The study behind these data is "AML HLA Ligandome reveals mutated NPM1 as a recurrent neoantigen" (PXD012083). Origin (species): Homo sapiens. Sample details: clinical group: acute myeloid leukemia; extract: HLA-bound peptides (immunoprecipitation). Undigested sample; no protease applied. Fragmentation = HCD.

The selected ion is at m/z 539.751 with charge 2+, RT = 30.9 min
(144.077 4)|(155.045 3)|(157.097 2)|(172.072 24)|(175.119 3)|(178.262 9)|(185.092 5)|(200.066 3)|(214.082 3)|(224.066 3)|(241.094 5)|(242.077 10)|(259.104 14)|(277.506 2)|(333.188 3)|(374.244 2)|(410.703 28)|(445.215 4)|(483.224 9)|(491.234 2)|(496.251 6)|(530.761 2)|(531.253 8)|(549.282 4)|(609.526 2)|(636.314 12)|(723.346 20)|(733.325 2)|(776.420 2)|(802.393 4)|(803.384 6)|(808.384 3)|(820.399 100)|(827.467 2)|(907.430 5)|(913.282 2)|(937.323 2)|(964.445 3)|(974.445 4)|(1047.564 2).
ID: NGSPSSCIASR, confident, 99%
Molecular formula: C41H71N15O17S
Calculated mass: 1077.4873 Da
Bonds covered: 8 of 10
Protein's organism: Homo sapiens
Observed mass: 1077.487 Da
Order not shown by the fragments: C7-I8, A9-S10
Fragment annotation:
820.399 → y8
410.703 → y8²⁺
172.072 → b2
723.346 → y7
259.104 → b3
636.314 → y6
242.077 → b3-NH3
241.094 → b3-H2O
907.430 → y9
185.092 → internal SP
802.393 → y8-H2O
445.215 → y9-H2O²⁺
549.282 → y5
144.077 → a2
964.445 → y10
333.188 → y3
155.045 → b2-NH3
175.119 → y1
157.097 → internal SP-CO